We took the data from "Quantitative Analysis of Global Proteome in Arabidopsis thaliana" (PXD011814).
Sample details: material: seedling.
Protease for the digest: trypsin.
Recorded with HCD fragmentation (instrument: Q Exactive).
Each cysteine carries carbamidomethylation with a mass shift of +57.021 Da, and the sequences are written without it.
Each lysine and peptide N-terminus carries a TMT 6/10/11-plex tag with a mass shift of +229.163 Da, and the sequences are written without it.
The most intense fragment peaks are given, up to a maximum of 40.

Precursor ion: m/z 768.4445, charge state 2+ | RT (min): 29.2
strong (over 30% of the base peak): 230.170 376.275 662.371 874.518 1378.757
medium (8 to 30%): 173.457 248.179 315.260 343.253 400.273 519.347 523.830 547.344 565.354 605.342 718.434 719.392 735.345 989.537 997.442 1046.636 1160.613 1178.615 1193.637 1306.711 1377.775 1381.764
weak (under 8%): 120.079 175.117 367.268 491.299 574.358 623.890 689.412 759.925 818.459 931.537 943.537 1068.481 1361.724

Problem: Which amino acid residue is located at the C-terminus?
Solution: K = lysine.

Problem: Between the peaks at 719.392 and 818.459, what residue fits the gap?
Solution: It works out to 99.067, which fits valine (V) (residue mass 99.068).

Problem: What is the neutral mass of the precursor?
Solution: Neutral mass = 2 × (m/z − 1.00728) = 1534.874 Da.

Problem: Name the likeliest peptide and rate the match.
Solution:
#1 LGFN[Deamidated]GVLNDK (prob. 0.99)

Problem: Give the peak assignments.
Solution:
- imm(F), 120.079
- whole tag, 230.170
- a_1, 315.260
- b_1, 343.253
- y_1, 376.275
- b_2, 400.273
- y_2, 491.299
- a_3, 519.347
- b_3, 547.344
- y_3, 605.342
- b_4, 662.371
- y_4, 718.434
- b_5, 719.392
- parent-NH3^2, 759.925
- b_6, 818.459
- y_6, 874.518
- b_7, 931.537
- y_7, 989.537
- b_9, 1160.613
- y_9, 1193.637

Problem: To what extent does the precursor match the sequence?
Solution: Since the calculated m/z is 768.4453, the error works out to -1.1 ppm.